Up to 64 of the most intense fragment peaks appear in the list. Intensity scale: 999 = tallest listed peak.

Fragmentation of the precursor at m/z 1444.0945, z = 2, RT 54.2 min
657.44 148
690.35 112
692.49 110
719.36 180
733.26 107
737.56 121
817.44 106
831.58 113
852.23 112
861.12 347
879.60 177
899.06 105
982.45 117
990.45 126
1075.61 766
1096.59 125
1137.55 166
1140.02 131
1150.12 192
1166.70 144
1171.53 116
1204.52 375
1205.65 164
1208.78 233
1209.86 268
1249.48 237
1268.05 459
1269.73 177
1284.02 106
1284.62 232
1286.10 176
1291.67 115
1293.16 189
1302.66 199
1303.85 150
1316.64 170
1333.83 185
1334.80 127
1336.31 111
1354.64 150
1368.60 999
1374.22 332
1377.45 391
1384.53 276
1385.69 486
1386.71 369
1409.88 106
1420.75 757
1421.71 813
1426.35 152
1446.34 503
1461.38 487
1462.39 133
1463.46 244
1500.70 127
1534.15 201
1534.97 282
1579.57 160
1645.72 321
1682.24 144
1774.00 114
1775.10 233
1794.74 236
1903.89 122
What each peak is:
y(7)+ 831.58
y(9)+ 1075.61
y(10)+ 1204.52
y(11)+ 1333.83
y(12)+ 1420.75
b(6)+ 737.56
b(9)+ 1096.59
b(11)+ 1354.64
b(23)++ 1385.69
y(11)-NH3+ 1316.64
y(16)-NH3+ 1903.89
b(6)-H2O+ 719.36
b(15)-H2O+ 1794.74
y(10)+ isotope 1205.65
y(11)+ isotope 1334.80
y(12)+ isotope 1421.71
Peptide: YSLEEDETEEEISEEDEENRENAV
Estimated confidence: 0.90
Modifications: none | Mass error: +2.0 ppm | Intensity explained: 32% | Bonds covered: 9 of 23 | Observed mass: 2886.174 Da

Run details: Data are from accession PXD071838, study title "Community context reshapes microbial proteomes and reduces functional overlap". The sample was digested using trypsin. The technique used to fragment the peptides was CID. The fragment scans are low resolution (about ±0.5 m/z).